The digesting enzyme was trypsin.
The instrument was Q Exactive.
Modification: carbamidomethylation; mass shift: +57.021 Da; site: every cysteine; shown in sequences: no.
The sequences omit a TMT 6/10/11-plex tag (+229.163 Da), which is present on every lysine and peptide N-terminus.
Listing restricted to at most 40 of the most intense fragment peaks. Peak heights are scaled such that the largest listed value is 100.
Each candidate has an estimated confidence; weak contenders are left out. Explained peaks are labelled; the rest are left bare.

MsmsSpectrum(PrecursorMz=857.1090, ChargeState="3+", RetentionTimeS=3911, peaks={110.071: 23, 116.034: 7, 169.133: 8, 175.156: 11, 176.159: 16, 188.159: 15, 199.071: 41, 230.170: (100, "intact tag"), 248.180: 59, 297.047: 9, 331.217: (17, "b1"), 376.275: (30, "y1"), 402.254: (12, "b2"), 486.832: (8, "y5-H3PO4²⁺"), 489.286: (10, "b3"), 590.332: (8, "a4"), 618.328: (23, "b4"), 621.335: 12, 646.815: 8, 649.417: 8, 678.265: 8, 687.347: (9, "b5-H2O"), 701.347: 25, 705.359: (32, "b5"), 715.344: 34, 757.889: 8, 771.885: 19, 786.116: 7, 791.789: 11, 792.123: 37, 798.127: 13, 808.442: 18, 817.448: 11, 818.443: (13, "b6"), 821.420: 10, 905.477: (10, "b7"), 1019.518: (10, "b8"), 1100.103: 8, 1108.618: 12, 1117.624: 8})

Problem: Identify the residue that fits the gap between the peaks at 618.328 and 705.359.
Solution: It works out to 87.031, which fits serine (S) (residue mass 87.032).

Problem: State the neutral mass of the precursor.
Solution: 2568.305 Da [(m/z − 1.00728) × 3].

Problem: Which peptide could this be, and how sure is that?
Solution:
1. TASESISNLS[Phospho]EAGS[Phospho]IKK (confidence 0.99)

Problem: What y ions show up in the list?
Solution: y1.

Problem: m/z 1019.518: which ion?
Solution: Peak at m/z 1019.518, assigned b8: the first 8 residues (TASESISN), charge 1+.

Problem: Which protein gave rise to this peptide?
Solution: CAP-Gly domain-containing linker protein 1 (CLIP1, P30622), residues 191 to 207.

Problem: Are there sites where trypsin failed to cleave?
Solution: n = 1; after K16.